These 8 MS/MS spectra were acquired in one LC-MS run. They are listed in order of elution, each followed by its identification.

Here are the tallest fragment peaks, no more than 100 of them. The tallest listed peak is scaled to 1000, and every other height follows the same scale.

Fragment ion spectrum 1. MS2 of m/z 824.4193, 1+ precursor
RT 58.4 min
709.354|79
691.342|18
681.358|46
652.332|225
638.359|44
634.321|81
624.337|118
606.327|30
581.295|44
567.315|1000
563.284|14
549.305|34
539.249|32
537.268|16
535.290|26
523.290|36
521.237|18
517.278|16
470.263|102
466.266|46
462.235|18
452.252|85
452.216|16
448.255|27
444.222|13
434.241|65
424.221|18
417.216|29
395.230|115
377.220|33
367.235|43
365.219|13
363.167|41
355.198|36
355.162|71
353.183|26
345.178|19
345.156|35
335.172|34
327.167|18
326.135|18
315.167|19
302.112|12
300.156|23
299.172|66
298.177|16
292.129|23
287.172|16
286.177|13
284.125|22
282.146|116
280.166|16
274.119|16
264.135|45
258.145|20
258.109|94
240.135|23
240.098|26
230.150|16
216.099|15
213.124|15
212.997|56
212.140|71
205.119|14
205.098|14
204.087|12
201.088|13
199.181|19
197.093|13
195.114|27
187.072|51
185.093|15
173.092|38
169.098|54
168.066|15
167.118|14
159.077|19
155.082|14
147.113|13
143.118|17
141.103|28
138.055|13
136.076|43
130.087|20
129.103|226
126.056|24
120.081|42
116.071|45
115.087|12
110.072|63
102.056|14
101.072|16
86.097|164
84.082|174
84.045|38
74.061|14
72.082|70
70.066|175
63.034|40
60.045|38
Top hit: GEAPPSLGP - secure, 99%
Molecular formula: C36H57N9O13
Assignments: 567.315 (y6), 652.332 (b7), 70.066 (Imm-P), 86.097 (Imm-L/I), 624.337 (a7), 282.146 (PPS internal), 395.230 (PPSL internal), 470.263 (y5), 258.109 (b3), 452.252 (y5-18), 634.321 (b7-18), 709.354 (b8), 355.162 (b4), 169.098 (AP internal), 187.072 (b2), 681.358 (a8), 264.135 (PPS-18 internal), 116.071 (y1), 638.359 (y7), 173.092 (y2), 84.045 (Imm-E-18), 60.045 (Imm-S), 355.198 (y4-18), 549.305 (y6-18), 539.249 (b6), 141.103 (AP-28 internal), 195.114 (PP internal), 353.183 (APPS internal), 240.135 (SLG-18 internal), 258.145 (SLG internal), 159.077 (a2), 424.221 (a5), 691.342 (b8-18), 327.167 (a4), 521.237 (b6-18), 298.177 (PSL internal), 452.216 (b5), 280.166 (PSL-18 internal), 185.093 (PS internal), 167.118 (PP-28 internal), 155.082 (y2-18), 102.056 (Imm-E), 201.088 (EA internal), 286.177 (y3)

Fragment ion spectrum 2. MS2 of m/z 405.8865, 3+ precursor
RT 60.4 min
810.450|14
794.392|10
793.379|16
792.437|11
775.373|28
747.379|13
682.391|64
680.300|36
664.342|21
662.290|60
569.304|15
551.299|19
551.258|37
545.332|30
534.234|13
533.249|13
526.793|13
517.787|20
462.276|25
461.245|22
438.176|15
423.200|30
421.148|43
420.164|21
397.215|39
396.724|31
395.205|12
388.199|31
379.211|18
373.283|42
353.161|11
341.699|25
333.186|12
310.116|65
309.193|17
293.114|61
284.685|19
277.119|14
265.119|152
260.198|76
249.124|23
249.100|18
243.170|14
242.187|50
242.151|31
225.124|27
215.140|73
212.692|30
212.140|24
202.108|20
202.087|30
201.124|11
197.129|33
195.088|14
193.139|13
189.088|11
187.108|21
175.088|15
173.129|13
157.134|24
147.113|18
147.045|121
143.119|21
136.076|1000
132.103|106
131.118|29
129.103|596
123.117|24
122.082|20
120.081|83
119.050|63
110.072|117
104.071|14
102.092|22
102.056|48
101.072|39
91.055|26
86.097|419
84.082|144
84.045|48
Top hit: YEIQHGDLKL - secure, 99%
Molecular formula: C55H86N14O17
Assignments: 136.076 (Imm-Y), 86.097 (Imm-L/I), 265.119 (a2), 84.082 (Imm-K-17), 110.072 (Imm-H), 132.103 (y1), 260.198 (y2), 310.116 (HGD internal), 682.391 (y6), 293.114 (b2), 242.187 (y2-18), 102.056 (Imm-E), 84.045 (Imm-E-18), 373.283 (y3), 397.215 (y7-17^2+), 101.072 (Imm-Q), 396.724 (y7-18^2+), 242.151 (IQ internal), 423.200 (HGDL internal), 545.332 (y5), 341.699 (y6^2+), 462.276 (y8^2+), 517.787 (y9-18^2+), 379.211 (IQH internal), 438.176 (QHGD internal), 195.088 (HG internal), 243.170 (y2-17), 810.450 (y7), 526.793 (y9^2+), 333.186 (y6-17^2+), 792.437 (y7-18)

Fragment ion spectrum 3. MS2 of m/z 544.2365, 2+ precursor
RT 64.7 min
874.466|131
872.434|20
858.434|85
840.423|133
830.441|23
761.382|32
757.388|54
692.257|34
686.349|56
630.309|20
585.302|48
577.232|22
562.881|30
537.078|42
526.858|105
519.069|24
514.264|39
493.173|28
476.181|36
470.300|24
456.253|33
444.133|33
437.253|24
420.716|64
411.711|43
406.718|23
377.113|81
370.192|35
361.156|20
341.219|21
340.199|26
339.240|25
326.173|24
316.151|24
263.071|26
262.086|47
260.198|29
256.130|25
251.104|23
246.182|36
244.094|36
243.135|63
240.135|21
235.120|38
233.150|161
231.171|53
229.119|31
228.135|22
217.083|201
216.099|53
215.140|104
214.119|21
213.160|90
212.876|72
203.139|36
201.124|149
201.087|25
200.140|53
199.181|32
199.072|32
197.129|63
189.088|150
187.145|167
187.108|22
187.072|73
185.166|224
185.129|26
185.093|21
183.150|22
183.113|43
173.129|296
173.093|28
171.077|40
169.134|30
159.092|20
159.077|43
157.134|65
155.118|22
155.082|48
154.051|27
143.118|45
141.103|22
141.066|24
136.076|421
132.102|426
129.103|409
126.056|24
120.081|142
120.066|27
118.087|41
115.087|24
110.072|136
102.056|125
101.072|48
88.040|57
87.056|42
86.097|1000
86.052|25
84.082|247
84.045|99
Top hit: SEVNM[+15.9949]DYTL - secure, 99%
Molecular formula: C45H70N10O19S
Assignments: 86.097 (Imm-L/I), 132.102 (y1), 136.076 (Imm-Y), 217.083 (b2), 233.150 (y2), 189.088 (a2), 102.056 (Imm-E), 215.140 (y2-18), 84.045 (Imm-E-18), 377.113 (NM[+15.9949]D internal), 88.040 (Imm-D), 87.056 (Imm-N), 476.181 (VNM[+15.9949]D internal), 692.257 (b6), 199.072 (b2-18), 316.151 (b3), 577.232 (b5), 361.156 (VNM[+15.9949] internal)

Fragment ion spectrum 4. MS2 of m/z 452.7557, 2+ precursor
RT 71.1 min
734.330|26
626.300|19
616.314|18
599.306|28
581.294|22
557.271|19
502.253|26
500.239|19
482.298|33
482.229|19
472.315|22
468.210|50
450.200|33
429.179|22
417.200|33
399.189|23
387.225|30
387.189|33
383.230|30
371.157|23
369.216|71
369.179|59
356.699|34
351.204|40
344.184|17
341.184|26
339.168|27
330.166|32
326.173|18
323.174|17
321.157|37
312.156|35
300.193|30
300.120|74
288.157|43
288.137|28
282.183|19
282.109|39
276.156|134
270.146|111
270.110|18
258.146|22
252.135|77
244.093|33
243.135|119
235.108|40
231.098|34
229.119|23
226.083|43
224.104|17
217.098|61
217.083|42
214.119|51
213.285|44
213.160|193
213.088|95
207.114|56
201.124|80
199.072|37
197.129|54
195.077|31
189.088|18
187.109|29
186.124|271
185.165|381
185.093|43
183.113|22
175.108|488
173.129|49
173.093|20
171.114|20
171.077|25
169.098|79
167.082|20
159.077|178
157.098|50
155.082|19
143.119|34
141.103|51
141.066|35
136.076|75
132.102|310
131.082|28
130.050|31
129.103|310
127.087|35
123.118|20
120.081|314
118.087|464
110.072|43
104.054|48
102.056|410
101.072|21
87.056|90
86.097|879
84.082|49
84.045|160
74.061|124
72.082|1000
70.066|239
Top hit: VLSSIETGV - secure, 99%
Molecular formula: C39H69N9O15
Assignments: 72.082 (Imm-V), 86.097 (Imm-L/I), 175.108 (y2), 118.087 (y1), 102.056 (Imm-E), 185.165 (a2), 213.160 (b2), 159.077 (TG internal), 84.045 (Imm-E-18), 276.156 (y3), 74.061 (Imm-T), 243.135 (IE internal), 270.146 (LSS-18 internal), 213.088 (ET-18 internal), 201.124 (LS internal), 369.216 (b4-18), 157.098 (y2-18), 173.129 (LS-28 internal), 288.157 (LSS internal), 141.066 (TG-18 internal), 312.156 (SIE-18 internal), 231.098 (ET internal), 387.189 (y4-18), 482.298 (b5-18), 417.200 (SSIE internal), 330.166 (SIE internal), 300.193 (b3), 387.225 (b4), 131.082 (TG-28 internal), 183.113 (LS-18 internal), 258.146 (y3-18), 282.183 (b3-18), 326.173 (IET-18 internal), 344.184 (IET internal)

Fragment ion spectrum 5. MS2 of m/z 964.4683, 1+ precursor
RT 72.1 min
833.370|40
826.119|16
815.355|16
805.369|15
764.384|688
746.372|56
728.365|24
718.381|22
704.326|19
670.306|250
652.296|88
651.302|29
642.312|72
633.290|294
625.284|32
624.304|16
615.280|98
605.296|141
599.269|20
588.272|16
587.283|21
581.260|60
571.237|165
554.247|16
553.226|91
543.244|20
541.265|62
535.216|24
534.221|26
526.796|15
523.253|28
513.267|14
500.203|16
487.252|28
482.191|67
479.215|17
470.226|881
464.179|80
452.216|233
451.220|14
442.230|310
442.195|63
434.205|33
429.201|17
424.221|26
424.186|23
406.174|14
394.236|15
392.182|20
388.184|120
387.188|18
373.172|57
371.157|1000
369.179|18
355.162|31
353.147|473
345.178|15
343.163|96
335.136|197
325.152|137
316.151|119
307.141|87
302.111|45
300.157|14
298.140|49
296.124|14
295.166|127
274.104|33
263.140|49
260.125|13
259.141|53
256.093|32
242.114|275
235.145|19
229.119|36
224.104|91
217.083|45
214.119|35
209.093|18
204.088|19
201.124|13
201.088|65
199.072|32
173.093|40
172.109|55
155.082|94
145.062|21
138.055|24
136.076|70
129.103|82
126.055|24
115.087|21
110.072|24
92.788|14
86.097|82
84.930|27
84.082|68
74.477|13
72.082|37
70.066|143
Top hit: AEPGSEVYL - secure, 99%
Molecular formula: C43H65N9O16
Assignments: 371.157 (EPGS internal), 470.226 (PGSEV internal), 764.384 (y7), 633.290 (PGSEVY internal), 242.114 (PGS internal), 670.306 (b7), 571.237 (b6), 70.066 (Imm-P), 295.166 (y2), 316.151 (SEV internal), 553.226 (b6-18), 224.104 (PGS-18 internal), 652.296 (b7-18), 86.097 (Imm-L/I), 642.312 (a7), 136.076 (Imm-Y), 201.088 (b2), 442.195 (b5), 373.172 (GSEV internal), 746.372 (y7-18), 298.140 (b3), 833.370 (b8), 173.093 (a2), 72.082 (Imm-V), 274.104 (GSE internal), 256.093 (GSE-18 internal), 355.162 (b4), 424.186 (b5-18), 392.182 (EVY internal), 543.244 (a6), 479.215 (SEVY internal), 815.355 (b8-18), 394.236 (y3)

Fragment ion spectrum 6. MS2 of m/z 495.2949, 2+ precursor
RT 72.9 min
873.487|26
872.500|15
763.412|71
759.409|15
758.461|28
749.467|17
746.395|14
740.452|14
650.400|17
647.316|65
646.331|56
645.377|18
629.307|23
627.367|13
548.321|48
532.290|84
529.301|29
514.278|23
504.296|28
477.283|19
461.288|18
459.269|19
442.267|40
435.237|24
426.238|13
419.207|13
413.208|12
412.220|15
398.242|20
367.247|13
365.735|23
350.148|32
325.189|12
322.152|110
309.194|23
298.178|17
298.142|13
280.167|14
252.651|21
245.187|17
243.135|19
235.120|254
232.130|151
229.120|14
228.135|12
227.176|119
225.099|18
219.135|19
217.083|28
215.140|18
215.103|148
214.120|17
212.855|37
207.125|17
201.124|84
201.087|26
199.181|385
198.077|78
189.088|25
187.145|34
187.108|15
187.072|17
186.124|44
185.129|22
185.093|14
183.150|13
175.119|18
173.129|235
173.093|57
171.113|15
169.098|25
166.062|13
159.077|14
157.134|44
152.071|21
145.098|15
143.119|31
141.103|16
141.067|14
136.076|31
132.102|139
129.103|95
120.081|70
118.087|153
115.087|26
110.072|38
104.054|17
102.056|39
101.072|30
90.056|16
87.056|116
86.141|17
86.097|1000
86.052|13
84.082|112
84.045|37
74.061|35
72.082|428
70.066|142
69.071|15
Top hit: ILPHSPINV - secure, 99%
Molecular formula: C46H76N12O12
Assignments: 86.097 (Imm-L/I), 72.082 (Imm-V), 199.181 (a2), 235.120 (PH internal), 118.087 (y1), 232.130 (y2), 215.103 (y2-17), 70.066 (Imm-P), 227.176 (b2), 87.056 (Imm-N), 322.152 (PHS internal), 532.290 (PHSPI internal), 763.412 (y7), 646.331 (PHSPIN internal), 548.321 (b5), 442.267 (y4), 110.072 (Imm-H), 529.301 (y5), 758.461 (b7), 435.237 (LPHS internal), 645.377 (b6), 461.288 (b4), 225.099 (HS internal), 214.120 (y2-18), 207.125 (PH-28 internal), 298.178 (SPI internal), 872.500 (b8), 412.220 (SPIN internal), 740.452 (b7-18), 280.167 (SPI-18 internal), 185.093 (SP internal), 419.207 (PHSP internal), 627.367 (b6-18), 325.189 (PIN internal), 228.135 (IN internal)

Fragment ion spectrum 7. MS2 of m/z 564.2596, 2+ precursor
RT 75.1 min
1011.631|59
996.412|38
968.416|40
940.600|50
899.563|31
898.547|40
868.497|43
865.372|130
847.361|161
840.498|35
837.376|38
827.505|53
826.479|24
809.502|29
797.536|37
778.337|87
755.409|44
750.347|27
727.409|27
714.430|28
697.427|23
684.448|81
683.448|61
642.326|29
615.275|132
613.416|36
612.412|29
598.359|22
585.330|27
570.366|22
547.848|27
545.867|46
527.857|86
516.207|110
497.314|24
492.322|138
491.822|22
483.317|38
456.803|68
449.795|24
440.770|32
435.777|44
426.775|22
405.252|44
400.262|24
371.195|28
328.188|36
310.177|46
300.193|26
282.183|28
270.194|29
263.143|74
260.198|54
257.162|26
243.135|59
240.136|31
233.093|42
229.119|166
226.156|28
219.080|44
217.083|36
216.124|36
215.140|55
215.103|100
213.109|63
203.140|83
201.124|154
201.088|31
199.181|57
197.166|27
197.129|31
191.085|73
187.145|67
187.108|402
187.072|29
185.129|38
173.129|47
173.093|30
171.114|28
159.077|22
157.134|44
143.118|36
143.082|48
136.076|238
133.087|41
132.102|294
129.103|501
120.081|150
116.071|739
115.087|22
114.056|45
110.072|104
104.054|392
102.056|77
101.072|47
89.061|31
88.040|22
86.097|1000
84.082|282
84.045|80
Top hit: REDDVYSML - secure, 99%
Molecular formula: C47H74N12O18S
Assignments: 86.097 (Imm-L/I), 104.054 (Imm-M), 132.102 (y1), 136.076 (Imm-Y), 847.361 (b7-18), 615.275 (b5), 865.372 (b7), 516.207 (b4), 778.337 (b6), 84.045 (Imm-E-18), 102.056 (Imm-E), 263.143 (y2), 968.416 (a8), 837.376 (a7), 996.412 (b8), 750.347 (a6), 88.040 (Imm-D)

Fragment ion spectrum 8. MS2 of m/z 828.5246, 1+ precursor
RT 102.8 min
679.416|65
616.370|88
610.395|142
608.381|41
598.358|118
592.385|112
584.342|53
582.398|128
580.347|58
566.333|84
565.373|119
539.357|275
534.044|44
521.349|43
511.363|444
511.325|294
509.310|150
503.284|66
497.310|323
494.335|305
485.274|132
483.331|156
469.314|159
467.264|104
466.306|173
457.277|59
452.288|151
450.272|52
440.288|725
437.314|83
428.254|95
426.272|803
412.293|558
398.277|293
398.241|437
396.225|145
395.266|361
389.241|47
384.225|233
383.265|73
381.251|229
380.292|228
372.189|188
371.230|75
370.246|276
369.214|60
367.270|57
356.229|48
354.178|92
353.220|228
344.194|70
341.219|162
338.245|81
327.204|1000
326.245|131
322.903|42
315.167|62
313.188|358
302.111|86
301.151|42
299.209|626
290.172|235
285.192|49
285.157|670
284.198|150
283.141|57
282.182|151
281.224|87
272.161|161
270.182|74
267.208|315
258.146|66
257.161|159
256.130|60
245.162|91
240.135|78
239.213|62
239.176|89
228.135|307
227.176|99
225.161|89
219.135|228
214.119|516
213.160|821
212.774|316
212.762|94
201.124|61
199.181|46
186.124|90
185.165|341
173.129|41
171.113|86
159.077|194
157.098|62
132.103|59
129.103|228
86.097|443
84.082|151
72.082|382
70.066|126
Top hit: VLLGGVASL - secure, 99%
Molecular formula: C38H69N9O11
Assignments: 327.204 (LGGV internal), 213.160 (b2), 440.288 (b5), 285.157 (GGVA internal), 412.293 (a5), 214.119 (GGV internal), 511.363 (a6), 86.097 (Imm-L/I), 72.082 (Imm-V), 185.165 (a2), 228.135 (LGG internal), 539.357 (b6), 290.172 (y3), 219.135 (y2), 341.219 (LLGG internal), 272.161 (y3-18), 284.198 (LLG internal), 610.395 (b7), 485.274 (y6-18), 326.245 (b3), 582.398 (a7), 598.358 (y7-18), 592.385 (b7-18), 428.254 (y5-18), 616.370 (y7), 240.135 (VAS-18 internal), 371.230 (y4-18), 383.265 (b4), 503.284 (y6), 258.146 (VAS internal), 679.416 (b8-18), 315.167 (GVAS internal), 201.124 (y2-18), 132.103 (y1), 389.241 (y4), 521.349 (b6-18)

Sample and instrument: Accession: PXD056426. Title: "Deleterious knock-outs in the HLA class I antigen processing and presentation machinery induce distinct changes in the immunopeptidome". The sample was obtained from Homo sapiens. Experimental condition: strain: HAP1; material: cultured cells; extract: HLA class I immunopeptides (W6/32 immunoprecipitation). The peptides were not produced by a protease digestion step. MS instrument: Q Exactive HF | fragmentation: HCD.